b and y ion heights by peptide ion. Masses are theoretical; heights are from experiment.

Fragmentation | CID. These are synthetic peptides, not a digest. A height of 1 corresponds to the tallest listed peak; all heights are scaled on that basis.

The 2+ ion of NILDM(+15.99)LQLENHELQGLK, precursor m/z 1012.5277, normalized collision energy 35
[317.218,0.134] = y3
[341.218,0.074] = b3
[445.277,0.153] = y4
[456.245,0.103] = b4
[534.278,0.026] = y9^2
[558.361,0.299] = y5
[590.820,0.022] = y10^2
[603.281,0.092] = b5
[669.330,0.048] = b11^2
[687.404,0.282] = y6
[711.391,0.087] = y12^2
[716.365,0.183] = b6
[733.851,0.102] = b12^2
[784.909,0.783] = y13^2
[790.393,0.056] = b13^2
[824.462,0.468] = y7
[842.422,0.540] = y14^2
[844.423,0.208] = b7
[882.933,0.171] = b15^2
[898.964,0.501] = y15^2
[938.505,0.857] = y8
[939.475,0.589] = b16^2
[955.506,1.000] = y16^2
[957.507,0.181] = b8
[1067.548,0.845] = y9
[1086.550,0.149] = b9
[1180.632,0.842] = y10
[1200.593,0.060] = b10
[1308.691,0.498] = y11
[1337.652,0.129] = b11
[1421.775,0.292] = y12
[1466.694,0.172] = b12
[1568.810,0.071] = y13
[1579.778,0.247] = b13
[1683.837,0.125] = y14
[1707.837,0.209] = b14
[1764.859,0.030] = b15
[1796.921,0.052] = y15
[1877.943,0.041] = b16

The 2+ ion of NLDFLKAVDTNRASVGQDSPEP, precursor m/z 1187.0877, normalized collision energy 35
[342.166,0.010] = y3
[343.161,0.013] = b3
[429.198,0.059] = y4
[490.230,0.054] = b4
[544.225,0.003] = y5
[603.314,0.117] = b5
[616.320,0.005] = b11^2
[672.284,0.018] = y6
[679.321,0.001] = y13^2
[694.370,0.002] = b12^2
[729.305,0.054] = y7
[731.409,0.018] = b6
[736.834,0.002] = y14^2
[773.405,0.005] = b14^2
[786.368,0.005] = y15^2
[802.446,0.135] = b7
[828.373,0.065] = y8
[851.450,0.012] = b16^2
[885.935,0.067] = y17^2
[901.514,0.160] = b8
[915.405,0.122] = y9
[915.479,0.122] = b17^2
[942.477,0.027] = y18^2
[972.992,0.806] = b18^2
[986.443,0.041] = y10
[1016.508,0.821] = b19^2
[1016.541,0.821] = b9
[1065.035,0.063] = b20^2
[1073.524,0.079] = y20^2
[1117.589,0.019] = b10
[1129.556,1.000] = b21^2
[1130.066,1.000] = y21^2
[1142.544,0.063] = y11
[1231.632,0.031] = b11
[1256.587,0.060] = y12
[1357.634,0.674] = y13
[1387.733,0.071] = b12
[1458.770,0.116] = b13
[1472.661,0.299] = y14
[1545.802,0.076] = b14
[1571.730,0.162] = y15
[1642.767,0.311] = y16
[1644.870,0.247] = b15
[1701.892,0.032] = b16
[1770.862,0.076] = y17
[1829.950,0.033] = b17
[1883.946,0.012] = y18
[1944.977,0.141] = b18

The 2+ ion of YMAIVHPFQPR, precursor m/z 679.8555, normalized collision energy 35
[272.172,0.064] = y2
[295.111,0.163] = b2
[358.183,0.010] = b6^2
[366.148,0.263] = b3
[391.209,0.072] = y6^2
[400.230,0.079] = y3
[479.232,0.178] = b4
[480.244,0.025] = b8^2
[497.285,0.151] = y8^2
[532.804,0.336] = y9^2
[544.273,0.024] = b9^2
[547.299,0.123] = y4
[578.301,0.156] = b5
[598.324,0.099] = y10^2
[644.352,1.000] = y5
[715.360,0.505] = b6
[781.410,0.961] = y6
[880.479,0.564] = y7
[959.481,0.058] = b8
[993.563,0.093] = y8
[1064.600,0.109] = y9
[1087.539,0.131] = b9
[1184.592,0.084] = b10
[1195.641,0.003] = y10

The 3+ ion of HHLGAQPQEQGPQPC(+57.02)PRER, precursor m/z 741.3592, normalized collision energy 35
[223.119,0.002] = b4^2
[275.125,0.080] = b2
[304.162,0.001] = y2
[359.177,0.002] = y5^2
[371.193,0.008] = b7^2
[388.209,0.011] = b3
[407.703,0.001] = y6^2
[460.263,0.003] = y3
[471.732,0.003] = y7^2
[499.744,0.002] = b9^2
[516.268,0.009] = b5
[520.259,0.011] = y8^2
[548.769,0.008] = y9^2
[557.315,0.006] = y4
[592.284,0.004] = b11^2
[612.799,0.026] = y10^2
[644.326,0.021] = b6
[677.320,0.018] = y11^2
[704.839,0.048] = b13^2
[717.346,0.014] = y5
[753.366,0.001] = b14^2
[789.876,0.067] = y13^2
[814.399,0.001] = y6
[853.905,0.008] = y14^2
[869.438,0.003] = b8
[889.424,0.025] = y15^2
[917.934,0.546] = y16^2
[942.457,0.003] = y7
[974.476,1.000] = y17^2
[998.480,0.017] = b9
[1024.479,0.020] = b18^2
[1096.532,0.006] = y9
[1126.539,0.001] = b10
[1183.560,0.001] = b11
[1224.590,0.003] = y10
[1408.672,0.002] = b13

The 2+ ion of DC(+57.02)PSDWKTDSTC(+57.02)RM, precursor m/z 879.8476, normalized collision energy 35
[276.065,0.032] = b2
[306.159,0.008] = y2
[373.118,0.006] = b3
[435.676,0.038] = y7^2
[445.179,0.014] = b7^2
[460.150,0.040] = b4
[466.190,0.028] = y3
[499.723,0.019] = y8^2
[553.216,0.052] = b9^2
[567.238,0.063] = y4
[575.177,0.040] = b5
[592.763,0.043] = y9^2
[647.256,0.012] = b11^2
[650.276,0.046] = y10^2
[654.270,0.255] = y5
[693.792,0.042] = y11^2
[727.272,0.026] = b12^2
[742.319,0.546] = y12^2
[761.256,0.071] = b6
[769.297,0.095] = y6
[805.322,0.143] = b13^2
[822.334,1.000] = y13^2
[870.344,0.386] = y7
[889.351,0.002] = b7
[990.399,0.043] = b8
[998.439,0.164] = y8
[1105.426,0.104] = b9
[1184.519,0.323] = y9
[1192.458,0.014] = b10
[1299.546,0.035] = y10
[1386.578,0.028] = y11
[1483.630,0.055] = y12

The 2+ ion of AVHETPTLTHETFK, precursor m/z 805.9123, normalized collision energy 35
[294.181,0.013] = y2
[308.172,0.132] = b3
[395.229,0.040] = y3
[425.227,0.002] = b8^2
[437.214,0.180] = b4
[438.235,0.042] = y7^2
[475.751,0.003] = b9^2
[524.271,0.038] = y4
[537.285,0.005] = y9^2
[538.262,0.355] = b5
[544.280,0.003] = b10^2
[608.801,0.009] = b11^2
[635.315,0.023] = b6
[659.325,0.062] = b12^2
[661.330,0.068] = y5
[720.859,1.000] = y12^2
[732.859,0.094] = b13^2
[736.362,0.010] = b7
[762.378,0.119] = y6
[770.394,0.033] = y13^2
[849.446,0.041] = b8
[875.462,0.027] = y7
[950.494,0.038] = b9
[976.510,0.033] = y8
[1073.563,0.865] = y9
[1087.553,0.038] = b10
[1174.610,0.425] = y10
[1216.596,0.061] = b11
[1303.653,0.216] = y11
[1317.643,0.021] = b12
[1440.712,0.013] = y12
[1464.712,0.009] = b13

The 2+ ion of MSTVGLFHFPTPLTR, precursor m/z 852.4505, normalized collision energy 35
[276.167,0.003] = y2
[389.251,0.016] = y3
[416.240,0.018] = y7^2
[419.196,0.004] = b4
[476.217,0.025] = b5
[484.769,0.059] = y8^2
[486.303,0.119] = y4
[558.303,0.007] = y9^2
[587.351,0.126] = y5
[589.301,0.034] = b6
[609.802,0.007] = b11^2
[614.846,0.052] = y10^2
[643.356,0.139] = y11^2
[658.329,0.028] = b12^2
[684.404,1.000] = y6
[692.890,0.066] = y12^2
[736.370,0.087] = b7
[743.414,0.229] = y13^2
[765.395,0.017] = b14^2
[786.930,0.083] = y14^2
[831.472,0.867] = y7
[873.429,0.249] = b8
[968.531,0.708] = y8
[1020.497,0.559] = b9
[1115.600,0.421] = y9
[1117.550,0.038] = b10
[1218.598,0.075] = b11
[1228.684,0.106] = y10
[1285.705,0.229] = y11
[1315.650,0.032] = b12
[1384.774,0.039] = y12
[1428.734,0.035] = b13
[1529.782,0.035] = b14
[1572.853,0.015] = y14

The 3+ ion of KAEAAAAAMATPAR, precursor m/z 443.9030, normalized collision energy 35
[172.108,0.032] = y3^2
[175.119,0.152] = y1
[200.139,0.043] = b2
[200.613,0.043] = b4^2
[222.632,0.050] = y4^2
[246.156,0.053] = y2
[258.150,0.067] = y5^2
[271.650,0.018] = b6^2
[307.169,0.162] = b7^2
[323.671,0.158] = y6^2
[329.182,0.093] = b3
[342.687,1.000] = b8^2
[343.209,1.000] = y3
[359.189,0.226] = y7^2
[394.708,0.127] = y8^2
[400.219,0.854] = b4
[408.208,0.910] = b9^2
[430.226,0.186] = y9^2
[443.726,0.003] = b10^2
[444.257,0.002] = y4
[465.745,0.364] = y10^2
[471.256,0.112] = b5
[494.250,0.629] = b11^2
[501.263,0.044] = y11^2
[515.294,0.606] = y5
[542.293,0.165] = b6
[565.785,0.055] = y12^2
[578.295,0.050] = b13^2
[601.303,0.077] = y13^2
[613.330,0.337] = b7
[646.334,0.179] = y6
[684.367,0.761] = b8
[717.371,0.042] = y7
[788.408,0.019] = y8
[815.408,0.242] = b9
[859.445,0.003] = y9
[886.445,0.032] = b10
[987.493,0.004] = b11
[1084.546,0.001] = b12